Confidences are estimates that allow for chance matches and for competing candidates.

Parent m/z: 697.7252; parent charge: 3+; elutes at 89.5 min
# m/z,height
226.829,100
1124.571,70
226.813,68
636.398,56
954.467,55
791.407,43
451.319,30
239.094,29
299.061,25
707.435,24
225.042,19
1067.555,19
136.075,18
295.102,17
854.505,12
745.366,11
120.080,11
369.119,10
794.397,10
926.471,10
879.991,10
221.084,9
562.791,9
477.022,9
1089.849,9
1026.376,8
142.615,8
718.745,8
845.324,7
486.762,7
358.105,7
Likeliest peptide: [+304.2071]-ELT[+27.9949]DYLGIFAGQK[+304.2071]
Certainty: 0.85
Alternative assignments: none in contention
Chemical formula: C84[13C]14H153N17[15N]4O28 | Error: -0.3 ppm | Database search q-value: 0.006 | Source protein: YdiY protein (ydiY, Q6MRC5) | Organism: Bdellovibrio bacteriovorus | Neutral mass: 2090.154 Da | Stretches of unproven order: E1-D4, G11-Q12
Fragment matches: y1 451.32, y3 636.40, y4 707.44, y5 854.51, b4 791.41, b5 954.47, b6 1067.56, b7 1124.57, a5 926.47, immonium F 120.08, immonium Y 136.08

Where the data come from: Protease: trypsin. Data were collected on Orbitrap Fusion Lumos.